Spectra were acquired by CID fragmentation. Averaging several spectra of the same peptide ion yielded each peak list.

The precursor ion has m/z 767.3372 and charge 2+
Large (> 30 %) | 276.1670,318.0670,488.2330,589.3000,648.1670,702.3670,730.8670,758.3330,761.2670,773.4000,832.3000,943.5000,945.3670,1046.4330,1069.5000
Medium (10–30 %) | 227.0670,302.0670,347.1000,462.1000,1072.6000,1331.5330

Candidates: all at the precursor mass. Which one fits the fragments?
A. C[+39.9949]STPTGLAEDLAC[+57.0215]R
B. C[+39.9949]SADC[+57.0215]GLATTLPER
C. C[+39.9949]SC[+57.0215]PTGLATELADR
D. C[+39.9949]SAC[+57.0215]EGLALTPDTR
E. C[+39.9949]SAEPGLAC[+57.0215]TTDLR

D, that is, C[+39.9949]SAC[+57.0215]EGLALTPDTR. b and y ion matches: 0 for A, 0 for B, 0 for C, 13 for D and 0 for E.

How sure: confident
Fragment matches: 276.1670 is y(2), 488.2330 is y(4), 589.3000 is y(5), 702.3670 is y(6), 773.4000 is y(7), 943.5000 is y(9), 1072.6000 is y(10), 302.0670 is b(3), 462.1000 is b(4), 648.1670 is b(6), 761.2670 is b(7), 832.3000 is b(8), 945.3670 is b(9), 1046.4330 is b(10), 758.3330 is p-H2O^2, 347.1000 is C[+57.0215]EG internal